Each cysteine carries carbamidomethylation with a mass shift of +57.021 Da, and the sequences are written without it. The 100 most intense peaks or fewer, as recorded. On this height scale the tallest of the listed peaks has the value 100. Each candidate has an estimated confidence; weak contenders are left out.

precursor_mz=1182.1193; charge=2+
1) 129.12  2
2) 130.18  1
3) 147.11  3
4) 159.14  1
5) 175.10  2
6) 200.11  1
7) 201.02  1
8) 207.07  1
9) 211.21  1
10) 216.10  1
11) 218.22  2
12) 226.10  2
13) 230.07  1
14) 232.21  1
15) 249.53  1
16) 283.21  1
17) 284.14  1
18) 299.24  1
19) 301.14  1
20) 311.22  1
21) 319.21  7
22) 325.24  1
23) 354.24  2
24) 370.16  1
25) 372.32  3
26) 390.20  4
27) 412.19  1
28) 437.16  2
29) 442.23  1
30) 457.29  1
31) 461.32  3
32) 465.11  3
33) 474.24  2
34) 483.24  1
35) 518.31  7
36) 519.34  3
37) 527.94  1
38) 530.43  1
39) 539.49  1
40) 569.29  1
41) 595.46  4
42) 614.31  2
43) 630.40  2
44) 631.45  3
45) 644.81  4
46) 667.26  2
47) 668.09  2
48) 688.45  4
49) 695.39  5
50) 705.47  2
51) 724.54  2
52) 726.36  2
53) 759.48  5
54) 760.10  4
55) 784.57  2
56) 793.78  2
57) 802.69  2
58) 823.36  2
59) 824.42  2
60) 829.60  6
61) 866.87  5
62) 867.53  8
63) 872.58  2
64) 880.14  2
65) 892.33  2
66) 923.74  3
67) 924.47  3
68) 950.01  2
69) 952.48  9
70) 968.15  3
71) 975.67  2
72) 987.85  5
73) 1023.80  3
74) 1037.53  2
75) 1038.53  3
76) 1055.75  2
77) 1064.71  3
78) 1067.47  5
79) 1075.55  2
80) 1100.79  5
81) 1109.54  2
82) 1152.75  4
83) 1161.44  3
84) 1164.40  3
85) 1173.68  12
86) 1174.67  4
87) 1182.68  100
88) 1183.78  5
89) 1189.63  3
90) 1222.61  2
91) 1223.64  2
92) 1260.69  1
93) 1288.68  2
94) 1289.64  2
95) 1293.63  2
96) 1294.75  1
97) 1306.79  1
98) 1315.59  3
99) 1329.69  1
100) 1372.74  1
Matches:
* (+42.01)-STPHSDRPVAVVTGASAGIGAATAK (confidence 99%)
Elemental formula: C100H167N31O35
Error: -0.0 ppm
Explained intensity: 25%
Protein's organism: Mycolicibacterium smegmatis
Measured neutral mass: 2362.224 Da
Stretches of unproven order: S1-T2, P3-H4, S5-D6, P8-V11, G14-S16
Explained peaks:
m/z 129.12: y1-H2O
m/z 147.11: y1
m/z 200.11: y2-H2O
m/z 218.22: y2
m/z 319.21: y3
m/z 390.20: y4
m/z 437.16: a4
m/z 461.32: y5
m/z 465.11: b4
m/z 518.31: y6
m/z 519.34: y6 isotope
m/z 631.45: y7
m/z 644.81: b12²⁺
m/z 667.26: b6
m/z 688.45: y8
m/z 695.39: b13²⁺
m/z 759.48: y9
m/z 823.36: b7
m/z 866.87: b18²⁺
m/z 950.01: y21²⁺
m/z 1067.47: y23²⁺
m/z 1075.55: y13
m/z 1174.67: y14
m/z 1189.63: b11
m/z 1260.69: a12
m/z 1288.68: b12
m/z 1289.64: b12 isotope
m/z 1372.74: b13-NH3

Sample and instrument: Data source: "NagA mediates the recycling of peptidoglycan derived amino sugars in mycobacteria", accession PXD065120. The sample originates from Mycolicibacterium smegmatis. Conditions of this sample: material: whole cells; medium: Middlebrook 7H9; time: mid-exponential phase (OD600 0.8); genotype: wild type. The sample was digested using trypsin. The data come from Orbitrap Fusion. Fragments were measured at unit resolution, so match them within 0.5 m/z.